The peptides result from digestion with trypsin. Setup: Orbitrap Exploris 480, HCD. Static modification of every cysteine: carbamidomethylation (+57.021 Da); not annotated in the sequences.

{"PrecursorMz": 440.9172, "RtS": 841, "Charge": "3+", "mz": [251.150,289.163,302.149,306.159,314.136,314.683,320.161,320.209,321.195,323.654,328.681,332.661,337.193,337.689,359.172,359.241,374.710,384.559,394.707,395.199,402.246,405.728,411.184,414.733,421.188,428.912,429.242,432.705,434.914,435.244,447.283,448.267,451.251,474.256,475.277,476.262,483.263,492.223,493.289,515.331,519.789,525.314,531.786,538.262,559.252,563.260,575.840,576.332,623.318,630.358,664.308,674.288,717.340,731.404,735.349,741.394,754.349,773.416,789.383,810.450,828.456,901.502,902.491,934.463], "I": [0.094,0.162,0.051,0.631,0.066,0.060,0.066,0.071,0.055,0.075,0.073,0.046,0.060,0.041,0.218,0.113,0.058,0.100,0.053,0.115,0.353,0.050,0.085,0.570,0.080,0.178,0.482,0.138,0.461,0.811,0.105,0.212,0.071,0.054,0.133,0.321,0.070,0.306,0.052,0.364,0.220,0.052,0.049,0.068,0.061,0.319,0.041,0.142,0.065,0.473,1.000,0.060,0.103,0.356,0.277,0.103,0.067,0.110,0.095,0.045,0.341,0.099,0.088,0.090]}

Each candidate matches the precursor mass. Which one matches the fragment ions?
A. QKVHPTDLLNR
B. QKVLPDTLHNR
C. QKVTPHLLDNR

A.

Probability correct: 99%
Peaks accounted for:
y2: 289.163
y3: 402.246
y4: 515.331
y5: 630.358
y6: 731.404
y7: 828.456
y7^2: 414.733
y8^2: 483.263
b4: 493.289
y7-H2O: 810.450
y7-H2O^2: 405.728
y8-H2O^2: 474.256
b4-H2O: 475.277
b4-NH3: 476.262
b6-H2O^2: 337.193
b6-NH3^2: 337.689
b7-NH3: 789.383
b7-H2O^2: 394.707
b7-NH3^2: 395.199
b8-H2O^2: 451.251
precursor-H2O^3: 434.914
precursor-NH3^3: 435.244
internal PTD: 314.136
Probable second peptide in the scan: FATAADMR, 2+, precursor 441.71. Ions: y2 306.159, b3 320.161, y3 421.188, y4 492.223, y5 563.260, y6 664.308, y7 735.349